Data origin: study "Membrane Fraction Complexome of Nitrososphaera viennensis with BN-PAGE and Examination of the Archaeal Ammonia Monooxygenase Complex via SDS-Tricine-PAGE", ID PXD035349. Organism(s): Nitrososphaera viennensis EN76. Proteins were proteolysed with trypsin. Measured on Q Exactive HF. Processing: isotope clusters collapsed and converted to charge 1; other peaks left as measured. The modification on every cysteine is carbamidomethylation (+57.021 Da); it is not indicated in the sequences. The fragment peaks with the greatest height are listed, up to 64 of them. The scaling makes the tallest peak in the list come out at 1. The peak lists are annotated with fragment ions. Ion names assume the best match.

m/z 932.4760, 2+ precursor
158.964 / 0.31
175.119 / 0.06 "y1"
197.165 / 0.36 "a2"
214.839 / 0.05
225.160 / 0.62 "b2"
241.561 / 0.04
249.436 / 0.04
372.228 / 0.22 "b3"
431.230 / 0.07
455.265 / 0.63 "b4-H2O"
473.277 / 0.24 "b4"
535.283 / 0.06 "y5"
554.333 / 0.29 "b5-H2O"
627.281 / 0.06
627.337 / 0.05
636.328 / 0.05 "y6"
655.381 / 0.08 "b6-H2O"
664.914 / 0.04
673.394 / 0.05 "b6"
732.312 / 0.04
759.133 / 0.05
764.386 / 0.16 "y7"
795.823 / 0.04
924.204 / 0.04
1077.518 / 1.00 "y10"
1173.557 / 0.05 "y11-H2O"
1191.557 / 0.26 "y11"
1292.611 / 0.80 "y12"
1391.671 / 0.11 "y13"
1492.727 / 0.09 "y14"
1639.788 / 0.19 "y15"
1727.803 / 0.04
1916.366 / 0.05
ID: (+26.02)-VVFTVTNPTDQTATTSR
Confidence: 0.85
Competing matches: none of these (prob. 0.15)
Modified residues: an acetaldehyde adduct on the N-terminus | Calculated mass: 1862.9374 Da | Precursor error: +0.0 ppm | Matched intensity: 85% | Bond coverage: 10 of 16 | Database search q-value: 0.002 | Protein match: Late embryogenesis abundant protein LEA-2 subgroup domain-containing protein (NVIE_013120, A0A060HQV1) | Neutral mass: 1862.937 Da | Stretches of unproven order: V1-V2, P8-D10, A13-S16